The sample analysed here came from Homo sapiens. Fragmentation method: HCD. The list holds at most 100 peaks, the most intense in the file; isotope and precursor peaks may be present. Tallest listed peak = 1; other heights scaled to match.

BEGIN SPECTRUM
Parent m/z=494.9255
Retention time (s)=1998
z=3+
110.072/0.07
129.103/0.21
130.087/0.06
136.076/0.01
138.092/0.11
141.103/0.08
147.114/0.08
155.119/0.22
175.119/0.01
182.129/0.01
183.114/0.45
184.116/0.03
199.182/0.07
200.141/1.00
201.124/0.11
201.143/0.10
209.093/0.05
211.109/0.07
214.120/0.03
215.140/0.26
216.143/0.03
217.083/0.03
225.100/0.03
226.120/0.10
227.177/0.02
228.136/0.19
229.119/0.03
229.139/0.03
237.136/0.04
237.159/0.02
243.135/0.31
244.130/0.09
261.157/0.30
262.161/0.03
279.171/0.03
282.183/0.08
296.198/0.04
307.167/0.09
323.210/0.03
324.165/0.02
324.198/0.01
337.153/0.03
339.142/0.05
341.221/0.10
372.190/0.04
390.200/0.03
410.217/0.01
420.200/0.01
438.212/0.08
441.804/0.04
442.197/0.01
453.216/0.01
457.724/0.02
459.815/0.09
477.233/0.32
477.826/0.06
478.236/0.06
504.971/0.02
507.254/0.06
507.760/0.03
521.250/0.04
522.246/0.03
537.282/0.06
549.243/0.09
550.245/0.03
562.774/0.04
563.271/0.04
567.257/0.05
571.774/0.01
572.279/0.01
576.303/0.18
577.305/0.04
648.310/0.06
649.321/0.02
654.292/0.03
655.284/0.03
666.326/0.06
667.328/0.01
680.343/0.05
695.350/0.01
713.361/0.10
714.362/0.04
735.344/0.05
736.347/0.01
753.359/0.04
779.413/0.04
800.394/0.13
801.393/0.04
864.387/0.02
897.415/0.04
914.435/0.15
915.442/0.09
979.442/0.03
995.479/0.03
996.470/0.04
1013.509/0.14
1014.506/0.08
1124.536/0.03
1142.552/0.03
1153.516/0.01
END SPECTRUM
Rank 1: NLIEVNSHVSENK
Chance of being right: 0.99
Modified residues: none
Chemical formula: C62H103N19O23
Calculated mass: 1481.7474 Da
Mass error: +4.9 ppm
Explained intensity: 68%
Protein: Sciellin (SCEL, O95171)
Location: 549-561
Neutral mass: 1481.755 Da
Peak identities: 200.14 (a2) | 477.23 (y4) | 243.14 (int IE) | 261.16 (y2) | 215.14 (int IE-CO) | 129.10 (y1-H2O) | 228.14 (b2) | 576.30 (y5) | 914.44 (y8) | 1013.51 (y9) | 800.39 (y7) | 201.12 (int EV-CO) | 201.14 (a2 isotope) | 341.22 (b3) | 713.36 (y6) | 915.44 (y8 isotope) | 244.13 (y2-NH3) | 438.21 (int VNSH) | 147.11 (y1) | 1014.51 (y9 isotope) | 110.07 (imm(H)) | 211.11 (b2-NH3) | 199.18 (int LI-CO) | 130.09 (y1-NH3) | 507.25 (y9²⁺) | 478.24 (y4 isotope) | 339.14 (int NSH) | 897.42 (y8-NH3) | 714.36 (y6 isotope) | 237.14 (int HV) | 801.39 (y7 isotope) | 563.27 (y10-NH3²⁺) | 562.77 (y10-H2O²⁺) | 577.31 (y5 isotope) | 372.19 (y3-H2O) | 262.16 (y2 isotope) | 323.21 (b3-H2O) | 390.20 (y3) | 225.10 (int SH) | 216.14 (int IE-CO isotope) | 229.12 (int EV) | 217.08 (int SE) | 507.76 (y9²⁺ isotope) | 1124.54 (y10-H2O) | 229.14 (b2 isotope) | 214.12 (int VN) | 1142.55 (y10) | 457.72 (y8²⁺) | 227.18 (int LI) | 453.22 (int HVSE) | 571.77 (y10²⁺) | 695.35 (y6-H2O) | 572.28 (y10²⁺ isotope)